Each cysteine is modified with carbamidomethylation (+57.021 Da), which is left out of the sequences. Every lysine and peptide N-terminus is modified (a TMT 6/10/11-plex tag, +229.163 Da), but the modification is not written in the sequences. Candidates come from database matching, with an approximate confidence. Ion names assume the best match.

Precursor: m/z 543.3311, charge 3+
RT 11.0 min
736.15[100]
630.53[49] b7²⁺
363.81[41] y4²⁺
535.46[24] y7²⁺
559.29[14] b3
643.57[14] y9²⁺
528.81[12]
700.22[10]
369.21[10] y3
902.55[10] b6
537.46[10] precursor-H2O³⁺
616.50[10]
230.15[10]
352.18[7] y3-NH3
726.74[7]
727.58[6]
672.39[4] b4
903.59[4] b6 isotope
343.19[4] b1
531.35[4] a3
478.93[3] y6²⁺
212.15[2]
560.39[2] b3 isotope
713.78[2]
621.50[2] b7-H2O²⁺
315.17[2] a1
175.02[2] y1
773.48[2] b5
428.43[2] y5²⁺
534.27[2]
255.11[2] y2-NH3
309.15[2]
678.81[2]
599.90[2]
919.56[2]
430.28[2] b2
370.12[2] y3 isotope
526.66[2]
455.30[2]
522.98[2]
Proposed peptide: LSEITEKPPR
Conf.: firm, 99%
Modifications: only the fixed ones
Elemental formula: C67[13C]8H128N16[15N]2O21
Matched intensity: 55%
Bonds covered: 8 of 9
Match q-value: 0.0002
Organism: Homo sapiens
Neutral mass: 1626.971 Da
Order not fixed by the main ion series: none

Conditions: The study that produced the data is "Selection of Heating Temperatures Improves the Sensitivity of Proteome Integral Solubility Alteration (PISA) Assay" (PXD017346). Origin (species): Homo sapiens. Experimental condition: material: cell line lysate. Digestion was done with trypsin. Precursors were fragmented using CID; instrument: Orbitrap Fusion. Fragments were measured at unit resolution, so match them within 0.5 m/z.